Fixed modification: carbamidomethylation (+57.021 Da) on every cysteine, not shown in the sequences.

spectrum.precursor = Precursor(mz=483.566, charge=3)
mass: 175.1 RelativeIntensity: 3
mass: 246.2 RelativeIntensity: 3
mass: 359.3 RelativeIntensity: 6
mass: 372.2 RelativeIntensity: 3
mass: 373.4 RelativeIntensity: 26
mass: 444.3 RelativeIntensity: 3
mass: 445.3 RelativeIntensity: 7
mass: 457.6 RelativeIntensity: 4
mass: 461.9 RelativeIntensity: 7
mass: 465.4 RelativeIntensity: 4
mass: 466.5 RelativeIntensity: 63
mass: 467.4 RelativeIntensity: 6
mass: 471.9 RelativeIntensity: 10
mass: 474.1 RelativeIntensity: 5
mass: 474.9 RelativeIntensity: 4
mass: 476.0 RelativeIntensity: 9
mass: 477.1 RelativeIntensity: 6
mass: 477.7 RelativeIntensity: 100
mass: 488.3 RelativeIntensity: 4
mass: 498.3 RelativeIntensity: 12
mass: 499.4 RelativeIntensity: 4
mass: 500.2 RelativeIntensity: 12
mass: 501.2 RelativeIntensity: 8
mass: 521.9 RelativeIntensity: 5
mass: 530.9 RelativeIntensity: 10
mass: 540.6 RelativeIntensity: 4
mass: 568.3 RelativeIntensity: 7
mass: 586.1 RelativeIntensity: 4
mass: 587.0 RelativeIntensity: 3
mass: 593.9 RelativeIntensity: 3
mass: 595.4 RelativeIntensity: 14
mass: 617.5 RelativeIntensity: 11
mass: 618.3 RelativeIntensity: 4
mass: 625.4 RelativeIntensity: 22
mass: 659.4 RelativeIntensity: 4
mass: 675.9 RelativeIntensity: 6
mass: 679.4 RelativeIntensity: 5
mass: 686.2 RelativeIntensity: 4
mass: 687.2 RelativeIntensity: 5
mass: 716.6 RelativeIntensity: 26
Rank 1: QMEEWKEELAR - very high, 99%
Mods: none | Formula: C62H97N17O21S | Backbone bonds with an ion: 9 of 10 | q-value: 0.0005 | Neutral mass: 1447.676 Da | Residues the ladder does not order: Q1-M2
Fragment annotation:
- y1, 175.1
- y2, 246.2
- y3, 359.3
- y4, 488.3
- y5, 617.5
- y6²⁺, 373.4
- y7²⁺, 466.5
- y8²⁺, 530.9
- y9²⁺, 595.4
- b3-NH3, 372.2
- b4-H2O, 500.2
- prec-H2O³⁺, 477.7
- y5 isotope, 618.3

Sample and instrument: The sample material stems from Magallana gigas. Sample conditions: material: gill mitochondria; extract: phosphoprotein-enriched mitochondrial proteins. Digest: trypsin. Low-resolution MS/MS; allow 0.5 m/z on fragment masses.